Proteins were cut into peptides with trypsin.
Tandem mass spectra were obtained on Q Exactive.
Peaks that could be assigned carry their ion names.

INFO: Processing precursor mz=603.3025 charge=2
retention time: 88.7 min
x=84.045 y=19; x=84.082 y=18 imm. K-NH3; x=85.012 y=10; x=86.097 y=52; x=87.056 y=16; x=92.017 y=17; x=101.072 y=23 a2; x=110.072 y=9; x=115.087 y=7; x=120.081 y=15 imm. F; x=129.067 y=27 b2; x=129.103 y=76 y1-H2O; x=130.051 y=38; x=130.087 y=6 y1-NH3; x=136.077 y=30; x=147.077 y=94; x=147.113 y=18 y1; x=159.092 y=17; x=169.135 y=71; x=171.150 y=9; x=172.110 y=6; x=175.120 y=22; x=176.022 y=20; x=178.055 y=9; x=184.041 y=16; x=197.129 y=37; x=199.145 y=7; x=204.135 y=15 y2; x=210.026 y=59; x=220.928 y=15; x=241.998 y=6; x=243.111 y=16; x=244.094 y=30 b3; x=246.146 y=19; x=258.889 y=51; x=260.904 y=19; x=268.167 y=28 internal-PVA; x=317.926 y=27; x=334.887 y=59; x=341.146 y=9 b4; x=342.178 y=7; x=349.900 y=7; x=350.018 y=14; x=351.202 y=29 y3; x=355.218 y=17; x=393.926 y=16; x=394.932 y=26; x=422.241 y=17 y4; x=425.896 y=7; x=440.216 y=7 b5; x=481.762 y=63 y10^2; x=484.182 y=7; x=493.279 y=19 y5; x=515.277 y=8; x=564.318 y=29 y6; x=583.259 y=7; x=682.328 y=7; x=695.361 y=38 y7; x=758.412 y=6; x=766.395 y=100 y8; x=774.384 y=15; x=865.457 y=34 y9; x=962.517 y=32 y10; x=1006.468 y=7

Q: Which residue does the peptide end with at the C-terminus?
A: K = lysine.

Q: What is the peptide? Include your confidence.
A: AGDPVAMAAAFGK
Certainty: firm, 99%

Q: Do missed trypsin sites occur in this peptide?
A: No site was missed.

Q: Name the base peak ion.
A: m/z 766.395 represents y8, namely the last 8 residues (AMAAAFGK), charge 1+.